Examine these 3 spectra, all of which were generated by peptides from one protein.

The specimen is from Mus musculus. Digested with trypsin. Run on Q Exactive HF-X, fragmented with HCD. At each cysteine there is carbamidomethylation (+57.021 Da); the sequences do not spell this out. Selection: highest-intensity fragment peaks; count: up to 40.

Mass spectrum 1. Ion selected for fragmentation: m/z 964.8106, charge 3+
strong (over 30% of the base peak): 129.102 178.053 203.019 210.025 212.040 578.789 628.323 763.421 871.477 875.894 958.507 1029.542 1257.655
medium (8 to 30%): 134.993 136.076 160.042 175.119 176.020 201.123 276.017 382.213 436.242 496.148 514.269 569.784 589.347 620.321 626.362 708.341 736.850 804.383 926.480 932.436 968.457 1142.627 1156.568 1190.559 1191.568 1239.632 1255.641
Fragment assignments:
175.119	y1 +R
589.347	y5
871.477	y8 +PNA
436.242	y8^2
958.507	y9 +S
1029.542	y10 +A
1142.627	y11 +I
1257.655	y12 +D
626.362	b6
763.421	b7 +H
382.213	b7^2
926.480	b8 +Y
514.269	b9^2 +T
1156.568	b10 +E
578.789	b10^2
1255.641	b11 +V
628.323	b11^2
708.341	b12^2 +C
736.850	b13^2 +G
875.894	b15^2 +YD
932.436	b16^2 +I
620.321	y12-18^2
569.784	b10-18^2
496.148	internal CGYD
136.076	immonium Y
Leading candidate: GLREGLHYTEVCGYDIASPNAGPLFR
Confidence: high, 99%
Close rivals: -

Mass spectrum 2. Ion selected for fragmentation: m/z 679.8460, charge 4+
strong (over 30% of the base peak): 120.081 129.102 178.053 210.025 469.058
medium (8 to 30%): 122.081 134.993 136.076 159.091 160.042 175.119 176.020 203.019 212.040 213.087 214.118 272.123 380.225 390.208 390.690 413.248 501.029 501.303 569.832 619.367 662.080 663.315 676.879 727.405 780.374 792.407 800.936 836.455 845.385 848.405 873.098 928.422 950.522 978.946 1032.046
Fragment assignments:
175.119	y1 +R
501.303	y8^2
569.832	y9^2 +H
380.225	y9^3
619.367	y10^2 +V
413.248	y10^3
676.879	y11^2 +D
727.405	y12^2 +T
800.936	y13^2 +F
836.455	y14^2 +A
950.522	y16^2 +DL
1032.046	y17^2 +Y
873.098	y22^3
214.118	b2 +VN
120.081	immonium F
136.076	immonium Y
Leading candidate: VNESSHYDLAFTDVHFKPGQIRR
Confidence: high, 99%
Close rivals: -

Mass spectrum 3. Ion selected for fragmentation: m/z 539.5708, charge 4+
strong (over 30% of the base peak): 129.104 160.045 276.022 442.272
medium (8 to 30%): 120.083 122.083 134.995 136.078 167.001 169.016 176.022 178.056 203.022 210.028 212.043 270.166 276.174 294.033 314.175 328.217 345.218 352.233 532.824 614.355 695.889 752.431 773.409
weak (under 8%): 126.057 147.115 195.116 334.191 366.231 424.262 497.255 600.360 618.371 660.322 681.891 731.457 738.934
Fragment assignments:
147.115	y1 +K
345.218	y3 +PT
442.272	y4 +P
270.166	y5^2 +P
276.174	b2 +FK
618.371	b5 +KDV
731.457	b6 +I
366.231	b6^2
532.824	b9^2 +PVH
614.355	b10^2 +Y
695.889	b11^2 +Y
752.431	b12^2 +L
129.104	y1-18
424.262	y4-18
600.360	b5-18
334.191	internal PVH
497.255	internal PVHY
660.322	internal PVHYY
773.409	internal PVHYYL
120.083	immonium F
136.078	immonium Y
Leading candidate: FKKDVIPVHYYLIPPPTK
Confidence: fairly high, 90%
Close rivals: -

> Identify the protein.
Tripeptidyl-peptidase 2 (Tpp2, Q64514).

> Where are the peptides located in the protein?
GLREGLHYTEVCGYDIASPNAGPLFR (603-628), VNESSHYDLAFTDVHFKPGQIRR (639-661), FKKDVIPVHYYLIPPPTK (995-1012).

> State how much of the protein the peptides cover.
Sequence coverage: 67/1262 residues, 5%.